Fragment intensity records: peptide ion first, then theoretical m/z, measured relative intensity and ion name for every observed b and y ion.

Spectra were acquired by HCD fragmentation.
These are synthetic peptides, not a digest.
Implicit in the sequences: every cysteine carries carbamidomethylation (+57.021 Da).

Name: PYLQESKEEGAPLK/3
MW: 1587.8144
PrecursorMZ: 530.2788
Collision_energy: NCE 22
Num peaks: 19
147.113 161 y1
260.197 50 y2
261.123 259 b2
357.250 59 y3
374.207 83 b3
479.764 436 y9^2
485.308 79 y5
488.243 121 b8^2
544.285 121 y10^2
552.764 86 b9^2
608.314 224 y11^2
614.351 84 y6
616.793 117 b11^2
631.309 254 b5
664.856 999 y12^2
718.341 115 b6
721.862 117 b13^2
743.393 133 y7
746.388 580 y13^2

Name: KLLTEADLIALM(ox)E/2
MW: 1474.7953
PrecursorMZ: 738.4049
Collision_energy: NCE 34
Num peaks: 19
148.060 172 y1
242.186 30 b2
295.096 999 y2
355.270 60 b3
386.216 11 b7^2
408.180 183 y3
442.758 51 b8^2
456.318 17 b4
479.217 65 y4
499.300 84 b9^2
534.819 61 b10^2
585.361 44 b5
592.301 15 y5
656.398 55 b6
771.425 137 b7
884.509 338 b8
997.593 231 b9
1068.630 322 b10
1181.714 87 b11

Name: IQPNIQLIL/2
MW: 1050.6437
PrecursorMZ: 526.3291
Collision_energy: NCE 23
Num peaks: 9
132.102 230 y1
242.150 269 b2
245.186 326 y2
453.246 113 b4
486.329 83 y4
566.330 183 b5
694.388 456 b6
807.472 999 b7
810.508 106 y7

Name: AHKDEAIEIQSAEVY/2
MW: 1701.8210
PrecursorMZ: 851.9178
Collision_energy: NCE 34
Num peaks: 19
182.081 602 y1
209.103 770 b2
281.150 428 y2
337.198 137 b3
447.719 366 b8^2
452.225 200 b4
504.261 291 b9^2
568.291 167 b10^2
581.268 337 b5
611.807 180 b11^2
647.325 72 b12^2
652.305 583 b6
761.381 66 b14^2
765.389 774 b7
894.432 999 b8
1007.516 633 b9
1135.574 227 b10
1222.606 90 b11
1422.686 129 b13